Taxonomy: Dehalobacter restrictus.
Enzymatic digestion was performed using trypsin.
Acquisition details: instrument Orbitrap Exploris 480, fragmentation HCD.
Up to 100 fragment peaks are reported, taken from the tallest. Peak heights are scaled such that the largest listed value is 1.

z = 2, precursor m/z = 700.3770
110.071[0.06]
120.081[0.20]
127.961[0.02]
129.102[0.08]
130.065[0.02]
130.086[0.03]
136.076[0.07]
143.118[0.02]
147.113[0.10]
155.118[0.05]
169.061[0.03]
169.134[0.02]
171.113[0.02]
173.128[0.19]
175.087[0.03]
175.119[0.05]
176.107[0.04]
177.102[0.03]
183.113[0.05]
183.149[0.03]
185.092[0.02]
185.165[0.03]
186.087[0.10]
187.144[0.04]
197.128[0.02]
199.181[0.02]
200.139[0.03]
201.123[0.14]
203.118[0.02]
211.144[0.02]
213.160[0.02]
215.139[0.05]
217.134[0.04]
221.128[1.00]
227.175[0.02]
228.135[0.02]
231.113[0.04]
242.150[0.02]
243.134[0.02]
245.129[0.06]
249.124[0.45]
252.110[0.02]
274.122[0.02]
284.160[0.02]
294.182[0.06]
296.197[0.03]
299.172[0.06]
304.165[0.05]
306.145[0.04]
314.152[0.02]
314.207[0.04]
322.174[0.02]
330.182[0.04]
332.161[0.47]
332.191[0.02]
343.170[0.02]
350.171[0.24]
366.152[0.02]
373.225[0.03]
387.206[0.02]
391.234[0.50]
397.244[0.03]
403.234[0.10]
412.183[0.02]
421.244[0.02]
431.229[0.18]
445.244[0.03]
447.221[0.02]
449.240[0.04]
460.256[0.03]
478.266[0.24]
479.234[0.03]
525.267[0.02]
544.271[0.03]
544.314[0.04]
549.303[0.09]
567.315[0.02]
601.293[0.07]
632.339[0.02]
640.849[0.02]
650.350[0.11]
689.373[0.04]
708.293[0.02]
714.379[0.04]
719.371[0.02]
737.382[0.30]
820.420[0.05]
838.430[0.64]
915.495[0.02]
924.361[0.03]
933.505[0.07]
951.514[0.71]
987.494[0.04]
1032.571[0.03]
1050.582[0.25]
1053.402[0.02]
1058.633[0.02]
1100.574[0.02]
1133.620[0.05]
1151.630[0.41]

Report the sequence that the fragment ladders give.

Taking the precursor at m/z 700.3770 with its charge of 2+, we get a neutral mass of 1398.739 Da.

y ions in order from the C-terminus, measured from water plus a proton (19.018):
y1 147.113: +128.095 = K
y2 294.182: +147.069 = F
y3 391.234: +97.052 = P
y4 478.266: +87.032 = S
y5 549.303: +71.037 = A
y6 650.350: +101.047 = T
y7 737.382: +87.032 = S
y8 838.430: +101.048 = T
y9 951.514: +113.084 = L/I
y10 1050.582: +99.068 = V
y11 1151.630: +101.048 = T
The last y ion falls 248.12 short of MH+, which corresponds to maybe F + T; order not shown

From the N-terminus, the b series, with one proton (1.007) as its origin:
b2 249.124: +248.117 = maybe F + T; order not shown
b3 350.171: +101.047 = T
b4 449.240: +99.069 = V

That gives [248.117]TVLTSTASPFK; these steps do not settle the rest. Read L as L or I.

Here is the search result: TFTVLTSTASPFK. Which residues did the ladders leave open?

248.117 Da is TF, whose residues add up to 248.116.
Peptide mass: 1398.739 Da (calculated).

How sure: 0.99
Assignments: 221.13 is a2, 951.51 is y9, 838.43 is y8, 391.23 is y3, 332.16 is b3-H2O, 249.12 is b2, 1151.63 is y11, 737.38 is y7, 1050.58 is y10, 478.27 is y4, 350.17 is b3, 120.08 is immonium F, 173.13 is int(TV-CO), 431.23 is b4-H2O, 201.12 is int(TV), 650.35 is y6, 147.11 is y1, 549.30 is y5, 129.10 is y1-H2O, 933.51 is y9-H2O, 245.13 is int(PF), 294.18 is y2, 215.14 is int(LT), 820.42 is y8-H2O, 183.11 is int(TV-H2O), 1133.62 is y11-H2O, 231.11 is b2-H2O, 449.24 is b4, 217.13 is int(PF-CO), 314.21 is int(TVL), 544.31 is b5-H2O, 187.14 is int(LT-CO), 373.23 is y3-H2O, 130.09 is y1-NH3, 185.17 is int(VL-CO), 1032.57 is y10-H2O, 460.26 is y4-H2O, 296.20 is int(TVL-H2O), 197.13 is int(LT-H2O), 185.09 is int(SP), 421.24 is a4, 719.37 is y7-H2O, 213.16 is int(VL), 567.32 is y11-H2O²⁺, 322.17 is a3, 632.34 is y6-H2O, 640.85 is y12-H2O²⁺